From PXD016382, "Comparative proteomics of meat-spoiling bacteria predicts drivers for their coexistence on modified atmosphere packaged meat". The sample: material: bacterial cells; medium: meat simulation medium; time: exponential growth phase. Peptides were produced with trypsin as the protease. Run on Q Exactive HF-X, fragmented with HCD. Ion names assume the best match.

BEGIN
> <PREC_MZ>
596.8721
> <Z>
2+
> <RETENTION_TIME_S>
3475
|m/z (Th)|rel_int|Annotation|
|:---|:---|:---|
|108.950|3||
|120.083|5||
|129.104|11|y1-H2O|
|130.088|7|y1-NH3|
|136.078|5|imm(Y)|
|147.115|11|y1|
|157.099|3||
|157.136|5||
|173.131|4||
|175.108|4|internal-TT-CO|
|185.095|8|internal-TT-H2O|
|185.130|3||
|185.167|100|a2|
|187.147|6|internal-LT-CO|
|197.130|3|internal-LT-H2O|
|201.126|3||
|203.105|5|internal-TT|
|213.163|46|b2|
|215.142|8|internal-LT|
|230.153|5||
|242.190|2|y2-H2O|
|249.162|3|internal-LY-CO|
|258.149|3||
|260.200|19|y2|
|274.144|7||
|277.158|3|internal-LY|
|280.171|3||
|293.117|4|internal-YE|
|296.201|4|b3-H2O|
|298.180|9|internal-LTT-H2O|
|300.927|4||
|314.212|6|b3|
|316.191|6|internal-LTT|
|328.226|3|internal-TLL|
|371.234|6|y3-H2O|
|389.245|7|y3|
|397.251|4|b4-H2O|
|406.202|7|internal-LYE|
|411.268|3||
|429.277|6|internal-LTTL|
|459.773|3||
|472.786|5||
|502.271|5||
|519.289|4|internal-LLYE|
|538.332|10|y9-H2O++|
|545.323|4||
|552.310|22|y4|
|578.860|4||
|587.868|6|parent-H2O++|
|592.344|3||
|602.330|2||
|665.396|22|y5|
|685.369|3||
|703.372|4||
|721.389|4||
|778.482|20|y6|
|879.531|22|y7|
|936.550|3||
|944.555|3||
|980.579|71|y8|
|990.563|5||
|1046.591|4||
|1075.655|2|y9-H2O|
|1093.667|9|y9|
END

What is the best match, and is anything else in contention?
1. VLTTLLYELK (0.99)

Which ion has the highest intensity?
The m/z 185.167 peak is a2, meaning the first 2 residues (VL), charge 1+, minus CO.

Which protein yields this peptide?
acetyl-CoA C-acetyltransferase (MX635_00035, A0AAW8R8X1, Carnobacterium divergens), residues 354 to 363 (not unique: other genes encoding it, 1).

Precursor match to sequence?
Compared with the calculated m/z (596.8630), the error amounts to +15.2 ppm.